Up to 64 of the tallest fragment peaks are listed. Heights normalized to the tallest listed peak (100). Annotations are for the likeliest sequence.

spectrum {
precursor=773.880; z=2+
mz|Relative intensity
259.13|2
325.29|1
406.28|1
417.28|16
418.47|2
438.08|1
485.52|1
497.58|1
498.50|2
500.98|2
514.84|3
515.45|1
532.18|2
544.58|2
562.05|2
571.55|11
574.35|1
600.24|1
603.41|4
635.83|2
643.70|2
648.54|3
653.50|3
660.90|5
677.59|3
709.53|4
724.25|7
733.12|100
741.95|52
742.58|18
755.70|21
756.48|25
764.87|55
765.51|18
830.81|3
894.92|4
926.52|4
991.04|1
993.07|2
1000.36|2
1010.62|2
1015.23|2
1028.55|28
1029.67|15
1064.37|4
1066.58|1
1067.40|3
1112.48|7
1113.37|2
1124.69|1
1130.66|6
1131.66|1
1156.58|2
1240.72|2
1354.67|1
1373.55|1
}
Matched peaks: 417.28: y3, 532.18: y4, 603.41: y5, 1028.55: y9, 514.84: y9++, 571.55: y10++, 709.53: y12++, 1130.66: b10, 926.52: b8-H2O, 1112.48: b10-H2O, 764.87: prec-H2O++, 418.47: y3 iso1, 1029.67: y9 iso1, 1113.37: b10-H2O iso1, 1131.66: b10 iso1
ID: EM(ox)ELPAKEADKNR - confident
Modifications: oxidation on M2; Formula: C63H107N19O24S; Cleavages seen: 6 of 12; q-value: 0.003; Protein match: Plectin (PLEC, Q15149); Position in protein: 463-475; Measured neutral mass: 1545.745 Da; Order not shown by the fragments: M2-E3, P5-E8, K11-R13

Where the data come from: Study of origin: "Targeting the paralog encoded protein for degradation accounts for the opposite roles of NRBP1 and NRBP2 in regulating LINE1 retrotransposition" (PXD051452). Sample origin: Homo sapiens. Sample details: strain: MCF-7; material: cells; extract: immunoprecipitate, in-gel trypsin digest. Proteolysis was carried out with trypsin. Fragment tolerance: 0.5 m/z.